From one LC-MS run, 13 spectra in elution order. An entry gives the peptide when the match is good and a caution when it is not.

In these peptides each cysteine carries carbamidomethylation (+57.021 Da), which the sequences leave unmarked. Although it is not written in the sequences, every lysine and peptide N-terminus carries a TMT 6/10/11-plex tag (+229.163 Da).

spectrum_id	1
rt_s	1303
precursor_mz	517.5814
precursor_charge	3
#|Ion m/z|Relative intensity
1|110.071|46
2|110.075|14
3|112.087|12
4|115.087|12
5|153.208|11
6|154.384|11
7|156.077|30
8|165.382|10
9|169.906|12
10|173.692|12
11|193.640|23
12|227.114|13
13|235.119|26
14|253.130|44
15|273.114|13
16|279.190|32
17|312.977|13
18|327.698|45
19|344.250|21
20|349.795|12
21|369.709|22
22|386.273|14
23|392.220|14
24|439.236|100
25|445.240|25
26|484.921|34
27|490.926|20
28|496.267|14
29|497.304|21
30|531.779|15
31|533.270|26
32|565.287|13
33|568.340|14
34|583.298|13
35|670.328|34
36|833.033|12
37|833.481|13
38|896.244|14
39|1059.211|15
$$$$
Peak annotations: immonium H = 110.07, b4-H3PO4(2+) = 327.70, y2 = 253.13, precursor-H3PO4(3+) = 484.92, y6 = 670.33, y1 = 156.08, y2-H2O = 235.12, b1(2+) = 193.64, b2-NH3 = 497.30, b5-H3PO4(2+) = 392.22, b3-NH3 = 568.34, y4 = 496.27, b1 = 386.27, y5 = 583.30, y5-H2O = 565.29, immonium R-NH3 = 112.09
What it could be: {"RQAS[Phospho]ESSSRPH": "very high"}
Explained intensity: 47% | Order not shown by the fragments: Q2-E5, S8-R9

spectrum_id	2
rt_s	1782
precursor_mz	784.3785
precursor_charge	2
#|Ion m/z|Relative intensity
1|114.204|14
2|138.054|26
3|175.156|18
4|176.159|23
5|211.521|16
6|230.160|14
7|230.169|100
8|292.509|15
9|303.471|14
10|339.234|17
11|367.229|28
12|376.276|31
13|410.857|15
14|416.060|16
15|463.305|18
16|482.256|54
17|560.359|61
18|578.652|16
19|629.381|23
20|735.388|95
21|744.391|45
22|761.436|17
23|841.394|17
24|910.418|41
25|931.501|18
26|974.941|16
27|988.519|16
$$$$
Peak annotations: cleaved tag = 230.17, precursor-H3PO4(2+) = 735.39, y3 = 560.36, b2 = 482.26, b7-H3PO4 = 910.42, y1 = 376.28, b1 = 367.23, y4-H3PO4 = 629.38, y7-H3PO4 = 931.50, y2 = 463.31, b6 = 841.39, a1 = 339.23, y8-H3PO4 = 988.52
What it could be: {"HDGTSNS[Phospho]PSK": "moderate", "HDGTS[Phospho]NSPSK": "very low"}
Positional isomers that this scan does not fully resolve.

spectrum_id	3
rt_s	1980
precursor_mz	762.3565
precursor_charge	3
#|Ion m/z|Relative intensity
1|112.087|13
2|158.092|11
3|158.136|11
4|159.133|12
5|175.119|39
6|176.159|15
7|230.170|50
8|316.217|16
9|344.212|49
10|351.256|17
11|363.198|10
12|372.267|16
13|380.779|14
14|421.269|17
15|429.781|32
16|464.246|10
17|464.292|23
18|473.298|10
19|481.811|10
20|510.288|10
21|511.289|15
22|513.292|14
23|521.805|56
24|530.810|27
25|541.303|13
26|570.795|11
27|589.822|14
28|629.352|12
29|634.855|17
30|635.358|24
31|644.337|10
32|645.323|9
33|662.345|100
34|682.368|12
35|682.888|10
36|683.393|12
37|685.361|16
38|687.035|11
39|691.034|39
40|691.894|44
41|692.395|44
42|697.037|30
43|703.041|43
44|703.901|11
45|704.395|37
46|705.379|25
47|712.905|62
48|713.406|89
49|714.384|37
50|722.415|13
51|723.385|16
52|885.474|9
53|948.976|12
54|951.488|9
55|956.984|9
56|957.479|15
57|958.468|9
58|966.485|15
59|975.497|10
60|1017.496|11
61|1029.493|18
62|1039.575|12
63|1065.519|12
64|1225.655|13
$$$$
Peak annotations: y6 = 662.35, b5-H3PO4(2+) = 521.81, cleaved tag = 230.17, y1 = 175.12, b3(2+) = 429.78, b4-H3PO4(2+) = 464.29, b3-NH3(2+) = 421.27, b2(2+) = 372.27, immonium R-NH3 = 112.09, b8-H3PO4(2+) = 629.35, b5(2+) = 570.80, y1-NH3 = 158.09, y6-H2O = 644.34, y3 = 363.20, y4 = 464.25, y6-NH3 = 645.32
What it could be: {"KRDS[Phospho]DAGSST[Phospho]PTTSTR": "moderate", "KRDS[Phospho]DAGSS[Phospho]TPTTSTR": "very low", "KRDSDAGS[Phospho]ST[Phospho]PTTSTR": "very low"}
Positional isomers that this scan does not fully resolve.

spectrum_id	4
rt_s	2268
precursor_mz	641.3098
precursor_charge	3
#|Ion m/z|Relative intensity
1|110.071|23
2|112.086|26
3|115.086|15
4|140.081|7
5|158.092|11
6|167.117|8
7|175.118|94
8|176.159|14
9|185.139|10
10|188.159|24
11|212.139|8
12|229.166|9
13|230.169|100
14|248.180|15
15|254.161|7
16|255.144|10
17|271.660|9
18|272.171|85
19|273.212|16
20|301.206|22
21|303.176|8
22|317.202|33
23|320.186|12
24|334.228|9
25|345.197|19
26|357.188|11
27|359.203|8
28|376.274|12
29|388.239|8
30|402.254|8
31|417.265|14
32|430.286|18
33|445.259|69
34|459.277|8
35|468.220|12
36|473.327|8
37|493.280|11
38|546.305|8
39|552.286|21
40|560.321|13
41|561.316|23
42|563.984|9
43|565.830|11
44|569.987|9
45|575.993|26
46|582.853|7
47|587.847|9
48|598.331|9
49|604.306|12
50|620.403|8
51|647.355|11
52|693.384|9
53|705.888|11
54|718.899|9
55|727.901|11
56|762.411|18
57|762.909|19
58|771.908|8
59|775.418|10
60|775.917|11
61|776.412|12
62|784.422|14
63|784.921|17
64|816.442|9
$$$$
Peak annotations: cleaved tag = 230.17, y1 = 175.12, y2 = 272.17, immonium R-NH3 = 112.09, b1 = 301.21, y5-H3PO4 = 552.29, a1 = 273.21, b4 = 560.32, y1-NH3 = 158.09, b5 = 647.36, y2-NH3 = 255.14, b8-H3PO4(2+) = 587.85, b3 = 459.28, b2 = 388.24, y2-H2O = 254.16
What it could be: {"ASATSTS[Phospho]KPNS[Phospho]PR": "low", "ASATST[Phospho]SKPNS[Phospho]PR": "low"}
Positional isomers that this scan does not fully resolve.

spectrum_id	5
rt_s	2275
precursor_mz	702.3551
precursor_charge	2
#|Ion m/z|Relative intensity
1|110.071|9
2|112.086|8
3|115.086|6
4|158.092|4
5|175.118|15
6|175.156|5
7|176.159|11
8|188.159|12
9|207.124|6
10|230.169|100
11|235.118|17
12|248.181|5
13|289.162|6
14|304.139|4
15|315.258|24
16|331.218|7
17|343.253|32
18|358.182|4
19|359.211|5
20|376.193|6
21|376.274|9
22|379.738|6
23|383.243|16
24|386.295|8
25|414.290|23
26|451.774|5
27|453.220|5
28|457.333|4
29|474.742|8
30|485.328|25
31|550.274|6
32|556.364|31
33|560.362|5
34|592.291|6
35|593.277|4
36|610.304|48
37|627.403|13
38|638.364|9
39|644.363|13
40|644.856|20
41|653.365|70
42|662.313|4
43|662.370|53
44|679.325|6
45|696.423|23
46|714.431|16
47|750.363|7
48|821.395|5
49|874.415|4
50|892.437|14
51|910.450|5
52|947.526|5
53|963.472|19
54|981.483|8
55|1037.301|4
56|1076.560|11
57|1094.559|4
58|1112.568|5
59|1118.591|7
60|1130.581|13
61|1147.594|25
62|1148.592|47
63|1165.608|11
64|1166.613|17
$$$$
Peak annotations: cleaved tag = 230.17, precursor-H3PO4(2+) = 653.37, y6 = 610.30, b1 = 343.25, b4 = 556.36, b3 = 485.33, a1 = 315.26, b6-H3PO4 = 696.42, b2 = 414.29, y11-H3PO4 = 963.47, PH internal = 235.12, y1 = 175.12, y10-H3PO4 = 892.44, b5 = 627.40, immonium H = 110.07, a2 = 386.30, immonium R-NH3 = 112.09, y8-H3PO4 = 750.36, y4 = 376.19, y7-H3PO4 = 679.33, y3 = 289.16, y6-H2O = 592.29, PH-CO internal = 207.12, y9-H3PO4 = 821.40, a3 = 457.33, y6-NH3 = 593.28, y1-NH3 = 158.09, y4-H2O = 358.18
What it could be: {"LAAAAS[Phospho]PHSGGR": "very high"}
Explained intensity: 57% | Order not shown by the fragments: P7-H8

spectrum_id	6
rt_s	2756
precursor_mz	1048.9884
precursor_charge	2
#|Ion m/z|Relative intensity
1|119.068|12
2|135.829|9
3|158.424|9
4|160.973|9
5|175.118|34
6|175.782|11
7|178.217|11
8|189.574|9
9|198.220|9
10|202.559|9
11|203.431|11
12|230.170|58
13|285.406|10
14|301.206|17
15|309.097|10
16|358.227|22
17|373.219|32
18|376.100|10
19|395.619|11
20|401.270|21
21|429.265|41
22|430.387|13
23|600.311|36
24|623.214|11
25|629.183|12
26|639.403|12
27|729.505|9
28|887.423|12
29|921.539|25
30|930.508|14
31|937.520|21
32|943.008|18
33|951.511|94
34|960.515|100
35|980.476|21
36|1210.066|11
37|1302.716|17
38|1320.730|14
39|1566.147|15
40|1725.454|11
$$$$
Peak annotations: cleaved tag = 230.17, b3 = 429.27, y6-H3PO4 = 600.31, y1 = 175.12, y3 = 373.22, b8-H3PO4 = 921.54, b2 = 358.23, a3 = 401.27, y10-H3PO4 = 980.48, b1 = 301.21, b5 = 639.40
What it could be: {"AGAPLGRS[Phospho]PAPDSAS[Phospho]PTR": "moderate", "AGAPLGRS[Phospho]PAPDS[Phospho]ASPTR": "very low"}
Positional isomers that this scan does not fully resolve.

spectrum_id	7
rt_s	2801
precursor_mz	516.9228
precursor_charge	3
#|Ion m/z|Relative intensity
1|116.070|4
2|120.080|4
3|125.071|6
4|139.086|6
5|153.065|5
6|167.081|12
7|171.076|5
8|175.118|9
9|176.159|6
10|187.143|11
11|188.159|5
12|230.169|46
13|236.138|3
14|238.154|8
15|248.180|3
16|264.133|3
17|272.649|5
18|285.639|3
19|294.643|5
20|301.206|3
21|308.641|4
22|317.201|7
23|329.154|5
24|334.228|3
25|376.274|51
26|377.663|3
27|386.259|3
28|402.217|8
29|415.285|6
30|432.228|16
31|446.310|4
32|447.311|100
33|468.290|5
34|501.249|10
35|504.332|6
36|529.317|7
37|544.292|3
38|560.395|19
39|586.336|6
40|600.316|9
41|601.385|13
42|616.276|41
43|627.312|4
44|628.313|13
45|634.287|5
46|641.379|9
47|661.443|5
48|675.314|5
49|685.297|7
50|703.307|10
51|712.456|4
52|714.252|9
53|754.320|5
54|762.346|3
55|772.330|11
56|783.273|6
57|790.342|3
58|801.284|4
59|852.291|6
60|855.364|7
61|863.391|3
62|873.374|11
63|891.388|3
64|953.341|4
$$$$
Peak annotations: y2 = 447.31, y1 = 376.27, cleaved tag = 230.17, b4-H3PO4 = 616.28, y3 = 560.40, b2 = 432.23, b3-H3PO4 = 501.25, b5-H3PO4 = 703.31, b4 = 714.25, b1 = 317.20, b5-H2O = 783.27, y4 = 661.44, b5 = 801.28, b7-H3PO4 = 891.39, b6-H3PO4 = 790.34
What it could be: {"SDS[Phospho]DSSTLAK": "very high"}
Explained intensity: 53% | Order not shown by the fragments: S3-D4

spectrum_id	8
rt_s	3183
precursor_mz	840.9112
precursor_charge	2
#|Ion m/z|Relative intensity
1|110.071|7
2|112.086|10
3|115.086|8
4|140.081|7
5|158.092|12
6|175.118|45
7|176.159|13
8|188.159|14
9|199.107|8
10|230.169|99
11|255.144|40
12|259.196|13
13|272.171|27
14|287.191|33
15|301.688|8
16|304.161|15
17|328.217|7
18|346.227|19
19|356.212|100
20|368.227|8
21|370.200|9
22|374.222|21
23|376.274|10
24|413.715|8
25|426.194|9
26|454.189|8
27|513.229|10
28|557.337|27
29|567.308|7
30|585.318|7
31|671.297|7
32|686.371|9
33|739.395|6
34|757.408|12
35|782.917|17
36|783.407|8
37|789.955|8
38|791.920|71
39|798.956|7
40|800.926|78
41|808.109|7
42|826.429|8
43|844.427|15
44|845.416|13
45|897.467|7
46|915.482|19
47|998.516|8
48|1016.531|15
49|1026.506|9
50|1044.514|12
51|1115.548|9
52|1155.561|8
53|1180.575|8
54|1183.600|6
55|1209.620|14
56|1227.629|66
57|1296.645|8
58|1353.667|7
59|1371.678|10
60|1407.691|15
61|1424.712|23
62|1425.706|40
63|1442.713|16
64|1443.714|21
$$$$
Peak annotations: b2-H3PO4 = 356.21, cleaved tag = 230.17, precursor-H3PO4(2+) = 791.92, y12 = 1227.63, y1 = 175.12, y2-NH3 = 255.14, b1 = 287.19, y5 = 557.34, y2 = 272.17, y9 = 915.48, y10 = 1016.53, y12-H2O = 1209.62, a1 = 259.20, y7 = 757.41, y1-NH3 = 158.09, immonium R-NH3 = 112.09, b9-H3PO4 = 1026.51, y6 = 686.37, a2 = 426.19, y3-NH3 = 368.23, b7-H3PO4 = 826.43, y13-H3PO4 = 1296.65, b2 = 454.19, y10-H2O = 998.52, b8-H3PO4 = 897.47, b4-H3PO4 = 567.31, b6-H3PO4 = 739.40
What it could be: {"GS[Phospho]PNTASAEATLPR": "very high"}
Explained intensity: 58% | Order not shown by the fragments: P3-N4, A6-S7, A10-L12

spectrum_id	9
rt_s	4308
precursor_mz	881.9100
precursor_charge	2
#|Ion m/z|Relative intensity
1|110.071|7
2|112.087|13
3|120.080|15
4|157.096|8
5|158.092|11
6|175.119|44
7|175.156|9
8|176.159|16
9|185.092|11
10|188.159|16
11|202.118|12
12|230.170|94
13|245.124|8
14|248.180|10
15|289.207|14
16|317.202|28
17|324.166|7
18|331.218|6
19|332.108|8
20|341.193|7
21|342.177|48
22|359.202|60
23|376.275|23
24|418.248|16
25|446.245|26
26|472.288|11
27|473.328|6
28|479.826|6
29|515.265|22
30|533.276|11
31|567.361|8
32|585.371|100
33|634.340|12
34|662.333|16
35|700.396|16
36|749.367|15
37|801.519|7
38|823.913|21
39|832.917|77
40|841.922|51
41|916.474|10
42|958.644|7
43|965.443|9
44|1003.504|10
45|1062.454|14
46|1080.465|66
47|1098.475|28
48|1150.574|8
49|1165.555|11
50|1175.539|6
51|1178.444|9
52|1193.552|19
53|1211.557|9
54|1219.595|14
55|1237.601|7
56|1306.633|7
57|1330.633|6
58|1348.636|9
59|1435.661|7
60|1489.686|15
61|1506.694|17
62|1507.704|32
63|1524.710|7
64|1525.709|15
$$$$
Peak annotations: y5 = 585.37, cleaved tag = 230.17, precursor-H3PO4(2+) = 832.92, b8-H3PO4 = 1080.47, y3 = 359.20, y3-NH3 = 342.18, y1 = 175.12, b1 = 317.20, b2 = 446.25, b3-H3PO4 = 515.27, b9-H3PO4 = 1193.55, b4-H3PO4 = 662.33, a2 = 418.25, y6 = 700.40, immonium F = 120.08, b5-H3PO4 = 749.37, y11-H3PO4 = 1219.60, a1 = 289.21, immonium R-NH3 = 112.09, y4 = 472.29, PS internal = 185.09, y1-NH3 = 158.09, y9 = 1003.50, y8 = 916.47, b7-H3PO4 = 965.44, y12-H3PO4 = 1348.64, b8 = 1178.44, y2-NH3 = 245.12, y5-H2O = 567.36, PS-CO internal = 157.10, y10 = 1150.57, SED internal = 332.11, b10-H3PO4 = 1306.63, y3-H2O = 341.19
What it could be: {"SES[Phospho]FSSEDLIPSR": "high"}
Explained intensity: 68% | Order not shown by the fragments: S6-E7, P11-S12

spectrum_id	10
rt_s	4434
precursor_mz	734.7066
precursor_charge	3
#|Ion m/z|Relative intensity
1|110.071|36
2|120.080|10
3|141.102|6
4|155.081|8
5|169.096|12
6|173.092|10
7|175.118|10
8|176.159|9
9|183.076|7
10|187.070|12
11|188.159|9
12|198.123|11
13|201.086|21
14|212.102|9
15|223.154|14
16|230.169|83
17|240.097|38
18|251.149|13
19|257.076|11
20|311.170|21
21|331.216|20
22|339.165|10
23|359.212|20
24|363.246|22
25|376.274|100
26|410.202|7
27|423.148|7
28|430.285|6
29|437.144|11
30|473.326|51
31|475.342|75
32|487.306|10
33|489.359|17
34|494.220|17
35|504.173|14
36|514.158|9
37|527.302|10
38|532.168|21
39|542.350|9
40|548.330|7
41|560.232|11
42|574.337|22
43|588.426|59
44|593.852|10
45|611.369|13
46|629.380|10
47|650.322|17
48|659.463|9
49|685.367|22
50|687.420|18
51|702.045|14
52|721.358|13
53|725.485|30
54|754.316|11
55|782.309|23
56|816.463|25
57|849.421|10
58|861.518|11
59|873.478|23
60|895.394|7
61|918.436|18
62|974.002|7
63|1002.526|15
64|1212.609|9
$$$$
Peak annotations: y1 = 376.27, cleaved tag = 230.17, b1 = 359.21, y3(2+) = 331.22, b6 = 918.44, precursor-H3PO4(3+) = 702.05, immonium F = 120.08, b3 = 527.30, y8-H3PO4(2+) = 593.85
What it could be: {"EPAFEDITLES[Phospho]ERK": "moderate", "EPAFEDIT[Phospho]LESERK": "very low"}
Positional isomers that this scan does not fully resolve.

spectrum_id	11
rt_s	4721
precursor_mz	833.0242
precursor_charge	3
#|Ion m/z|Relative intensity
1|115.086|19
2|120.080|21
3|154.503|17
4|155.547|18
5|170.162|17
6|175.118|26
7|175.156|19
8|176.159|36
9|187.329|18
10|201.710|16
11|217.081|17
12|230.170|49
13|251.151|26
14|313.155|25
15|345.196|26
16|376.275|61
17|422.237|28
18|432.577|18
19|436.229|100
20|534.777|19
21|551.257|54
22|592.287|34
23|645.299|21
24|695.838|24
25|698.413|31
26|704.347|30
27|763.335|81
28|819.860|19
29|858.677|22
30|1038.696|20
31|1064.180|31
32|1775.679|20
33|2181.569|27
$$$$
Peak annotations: y4 = 436.23, y7 = 763.34, y5 = 551.26, cleaved tag = 230.17, y1 = 175.12, b1 = 345.20, b2(2+) = 251.15, immonium F = 120.08
What it could be: {"DRCPLS[Phospho]SSS[Phospho]LEIPDDFGGR": "very low", "DRCPLS[Phospho]S[Phospho]SSLEIPDDFGGR": "very low", "DRCPLS[Phospho]SS[Phospho]SLEIPDDFGGR": "very low", "DRCPLSS[Phospho]S[Phospho]SLEIPDDFGGR": "very low"}
Positional isomers that this scan does not fully resolve.

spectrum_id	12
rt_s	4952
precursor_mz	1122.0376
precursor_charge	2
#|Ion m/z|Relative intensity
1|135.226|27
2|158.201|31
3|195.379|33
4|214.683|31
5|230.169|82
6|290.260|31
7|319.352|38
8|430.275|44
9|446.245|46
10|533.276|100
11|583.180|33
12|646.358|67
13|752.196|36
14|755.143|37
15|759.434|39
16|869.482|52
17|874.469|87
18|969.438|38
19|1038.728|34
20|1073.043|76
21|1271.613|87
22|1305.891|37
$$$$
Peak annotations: b3 = 533.28, y12-H3PO4 = 1271.61, b6 = 874.47, cleaved tag = 230.17, precursor-H3PO4(2+) = 1073.04, b4 = 646.36, y8-H3PO4 = 869.48, b2 = 446.25, y4 = 430.28, b5 = 759.43
What it could be: {"SESLIDASEDS[Phospho]QLEAAIR": "high"}
Explained intensity: 62% | Order not shown by the fragments: S1-E2, A7-E14, A15-R18

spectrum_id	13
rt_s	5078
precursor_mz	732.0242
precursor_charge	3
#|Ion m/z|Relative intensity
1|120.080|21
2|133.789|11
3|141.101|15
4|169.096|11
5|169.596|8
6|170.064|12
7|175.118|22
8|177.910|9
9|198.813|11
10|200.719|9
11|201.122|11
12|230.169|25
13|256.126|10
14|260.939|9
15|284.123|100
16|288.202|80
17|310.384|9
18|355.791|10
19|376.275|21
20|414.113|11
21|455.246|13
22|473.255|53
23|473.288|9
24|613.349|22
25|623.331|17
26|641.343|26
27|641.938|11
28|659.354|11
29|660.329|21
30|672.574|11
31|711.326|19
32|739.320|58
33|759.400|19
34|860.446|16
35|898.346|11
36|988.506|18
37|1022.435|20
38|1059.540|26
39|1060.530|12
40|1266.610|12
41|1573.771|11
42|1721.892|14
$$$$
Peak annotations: PAD internal = 284.12, y2 = 288.20, b5 = 739.32, b3-H3PO4 = 473.26, y9 = 1059.54, b5-H3PO4 = 641.34, cleaved tag = 230.17, y1 = 175.12, y5 = 660.33, b8 = 1022.44, y6 = 759.40, a5 = 711.33, y8 = 988.51, y7 = 860.45, PA-CO internal = 141.10, TV internal = 201.12, PA internal = 169.10
What it could be: {"SSS[Phospho]PAPADIAQTVQEDLR": "moderate", "SS[Phospho]SPAPADIAQTVQEDLR": "very low", "S[Phospho]SSPAPADIAQTVQEDLR": "very low"}
Positional isomers that this scan does not fully resolve.

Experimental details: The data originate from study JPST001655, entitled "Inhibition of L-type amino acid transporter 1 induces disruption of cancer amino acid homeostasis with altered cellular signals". The sample was prepared from Homo sapiens. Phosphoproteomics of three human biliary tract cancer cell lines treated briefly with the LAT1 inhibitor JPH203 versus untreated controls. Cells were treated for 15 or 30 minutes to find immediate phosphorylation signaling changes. Digestion was done with trypsin. MS/MS acquired on Q Exactive.